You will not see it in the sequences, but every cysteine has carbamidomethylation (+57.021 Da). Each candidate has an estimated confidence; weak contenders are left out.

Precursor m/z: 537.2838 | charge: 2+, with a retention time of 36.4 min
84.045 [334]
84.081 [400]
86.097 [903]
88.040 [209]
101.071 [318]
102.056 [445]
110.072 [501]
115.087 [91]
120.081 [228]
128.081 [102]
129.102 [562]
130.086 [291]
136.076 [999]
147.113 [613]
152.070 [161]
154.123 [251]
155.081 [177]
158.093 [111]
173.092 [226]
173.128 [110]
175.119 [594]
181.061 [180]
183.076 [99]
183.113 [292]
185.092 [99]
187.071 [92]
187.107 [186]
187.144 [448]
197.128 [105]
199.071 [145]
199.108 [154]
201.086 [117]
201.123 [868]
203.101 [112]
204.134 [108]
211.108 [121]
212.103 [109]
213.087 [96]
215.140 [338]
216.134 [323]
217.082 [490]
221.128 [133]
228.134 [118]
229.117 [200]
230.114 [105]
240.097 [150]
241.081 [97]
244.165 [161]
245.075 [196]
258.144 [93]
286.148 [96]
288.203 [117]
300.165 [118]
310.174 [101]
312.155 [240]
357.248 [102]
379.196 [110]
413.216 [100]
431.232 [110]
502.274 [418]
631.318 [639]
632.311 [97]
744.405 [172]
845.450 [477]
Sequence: EVTLEAQQR
Confidence: confident
Other possibilities: none found
PTMs: none
Elemental formula: C44H76N14O17
Calculated monoisotopic mass: 1072.5513 Da
Matched intensity: 37%
Protein: Putative 1-acyl-sn-glycerol-3-phosphate acyltransferase acl-2 (acl-2, Q22267)
Location: 259-267
Neutral mass: 1072.553 Da
Interpreted peaks:
| m/z | ion |
|---|---|
| 86.097 | immonium L/I |
| 201.123 | a2 |
| 631.318 | y5 |
| 175.119 | y1 |
| 845.450 | y7 |
| 102.056 | a1 |
| 502.274 | y4 |
| 84.045 | immonium E-H2O |
| 101.071 | immonium Q |
| 312.155 | b3-H2O |
| 229.117 | b2 |
| 744.405 | y6 |
| 211.108 | b2-H2O |
| 158.093 | y1-NH3 |
| 431.232 | y3 |
| 286.148 | y2-NH3 |

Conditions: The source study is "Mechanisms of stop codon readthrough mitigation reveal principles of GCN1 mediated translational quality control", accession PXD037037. Organisms in this study: Caenorhabditis elegans and Homo sapiens. Enzymatic digestion was performed using trypsin. The spectra come from Q Exactive HF, and fragmentation was by HCD.